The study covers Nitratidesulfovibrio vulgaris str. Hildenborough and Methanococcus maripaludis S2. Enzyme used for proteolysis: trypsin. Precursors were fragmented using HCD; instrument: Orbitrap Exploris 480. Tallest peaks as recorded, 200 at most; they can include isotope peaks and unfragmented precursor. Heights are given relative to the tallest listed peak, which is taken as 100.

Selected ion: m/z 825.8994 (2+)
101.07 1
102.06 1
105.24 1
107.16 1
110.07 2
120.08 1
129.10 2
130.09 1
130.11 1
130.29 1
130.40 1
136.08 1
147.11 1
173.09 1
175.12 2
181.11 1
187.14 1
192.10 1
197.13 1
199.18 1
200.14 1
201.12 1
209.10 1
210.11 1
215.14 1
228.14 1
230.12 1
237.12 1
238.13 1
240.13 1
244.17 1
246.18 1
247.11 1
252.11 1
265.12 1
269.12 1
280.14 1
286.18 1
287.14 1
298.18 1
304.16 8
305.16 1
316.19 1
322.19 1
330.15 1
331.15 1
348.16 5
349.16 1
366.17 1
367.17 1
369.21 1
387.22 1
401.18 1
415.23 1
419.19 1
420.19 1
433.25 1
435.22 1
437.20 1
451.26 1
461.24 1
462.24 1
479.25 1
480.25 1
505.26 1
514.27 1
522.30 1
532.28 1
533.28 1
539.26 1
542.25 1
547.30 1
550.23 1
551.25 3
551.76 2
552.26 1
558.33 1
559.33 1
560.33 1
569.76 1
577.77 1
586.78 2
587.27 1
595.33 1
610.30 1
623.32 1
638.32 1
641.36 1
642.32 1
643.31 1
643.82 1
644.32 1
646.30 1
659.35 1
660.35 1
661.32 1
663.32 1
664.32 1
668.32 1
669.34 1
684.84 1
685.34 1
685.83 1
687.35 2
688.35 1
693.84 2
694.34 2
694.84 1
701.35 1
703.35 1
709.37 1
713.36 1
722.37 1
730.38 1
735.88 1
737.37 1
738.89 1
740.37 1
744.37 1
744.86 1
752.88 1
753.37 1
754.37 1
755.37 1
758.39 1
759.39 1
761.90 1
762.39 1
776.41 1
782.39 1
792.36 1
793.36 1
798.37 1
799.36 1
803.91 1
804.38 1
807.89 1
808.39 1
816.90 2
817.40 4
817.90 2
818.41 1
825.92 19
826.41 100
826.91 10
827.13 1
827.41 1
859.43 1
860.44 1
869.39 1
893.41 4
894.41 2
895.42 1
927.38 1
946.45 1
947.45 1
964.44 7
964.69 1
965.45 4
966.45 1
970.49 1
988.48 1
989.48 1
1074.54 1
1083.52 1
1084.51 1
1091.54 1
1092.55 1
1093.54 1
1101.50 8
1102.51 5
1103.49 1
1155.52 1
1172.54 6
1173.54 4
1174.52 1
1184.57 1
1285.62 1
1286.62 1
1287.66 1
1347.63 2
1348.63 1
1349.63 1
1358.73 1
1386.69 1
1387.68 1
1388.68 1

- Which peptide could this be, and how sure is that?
  YTTIAHATEIMDER
Match confidence: high

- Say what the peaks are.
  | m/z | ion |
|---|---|
| 102.06 | Imm-E |
| 110.07 | Imm-H |
| 136.08 | Imm-Y |
| 173.09 | internal-AT |
| 175.12 | y(1) |
| 181.11 | internal-AH-CO |
| 187.14 | internal-TI-CO |
| 197.13 | internal-TI-H2O |
| 209.10 | internal-AH |
| 210.11 | internal-AH 13C |
| 215.14 | internal-TI |
| 237.12 | a(2) |
| 238.13 | a(2) 13C |
| 247.11 | b(2)-H2O |
| 265.12 | b(2) |
| 280.14 | internal-AHA |
| 286.18 | internal-TIA |
| 287.14 | y(2)-NH3 |
| 304.16 | y(2) |
| 305.16 | y(2) 13C |
| 322.19 | internal-IAH |
| 348.16 | b(3)-H2O |
| 349.16 | b(3)-H2O 13C |
| 366.17 | b(3) |
| 367.17 | b(3) 13C |
| 387.22 | internal-TTIA |
| 401.18 | y(3)-H2O |
| 419.19 | y(3) |
| 420.19 | y(3) 13C |
| 451.26 | a(4) |
| 461.24 | b(4)-H2O |
| 462.24 | b(4)-H2O 13C |
| 479.25 | b(4) |
| 480.25 | b(4) 13C |
| 532.28 | b(5)-H2O |
| 533.28 | b(5)-H2O 13C |
| 542.25 | y(9)-H2O++ |
| 550.23 | y(4) |
| 551.25 | y(9)++ |
| 551.76 | y(9)++ 13C |
| 552.26 | y(9)++ 13C2 |
| 577.77 | y(10)-H2O++ |
| 586.78 | y(10)++ |
| 587.27 | y(10)++ 13C |
| 643.31 | y(11)++ |
| 643.82 | y(11)++ 13C |
| 644.32 | y(11)++ 13C2 |
| 663.32 | y(5) |
| 664.32 | y(5) 13C |
| 669.34 | b(6)-H2O |
| 684.84 | y(12)-H2O++ |
| 685.34 | y(12)-H2O++ 13C |
| 687.35 | b(6) |
| 688.35 | b(6) 13C |
| 693.84 | y(12)++ |
| 694.34 | y(12)++ 13C |
| 694.84 | y(12)++ 13C2 |
| 740.37 | b(7)-H2O |
| 744.37 | y(13)++ |
| 758.39 | b(7) |
| 759.39 | b(7) 13C |
| 792.36 | y(6) |
| 793.36 | y(6) 13C |
| 816.90 | prec-H2O++ |
| 817.40 | prec-H2O++ 13C |
| 817.90 | prec-H2O++ 13C2 |
| 859.43 | b(8) |
| 893.41 | y(7) |
| 894.41 | y(7) 13C |
| 895.42 | y(7) 13C2 |
| 946.45 | y(8)-H2O |
| 947.45 | y(8)-H2O 13C |
| 964.44 | y(8) |
| 965.45 | y(8) 13C |
| 966.45 | y(8) 13C2 |
| 988.48 | b(9) |
| 989.48 | b(9) 13C |
| 1101.50 | y(9) |
| 1102.51 | y(9) 13C |
| 1155.52 | y(10)-NH3 |
| 1172.54 | y(10) |
| 1173.54 | y(10) 13C |
| 1285.62 | y(11) |
| 1286.62 | y(11) 13C |
| 1347.63 | b(12) |
| 1348.63 | b(12) 13C |
| 1349.63 | b(12) 13C2 |
| 1386.69 | y(12) |

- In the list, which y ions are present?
  y1, y2, y3, y4, y5, y6, y7, y8, y9, y10, y11, y12 and y13.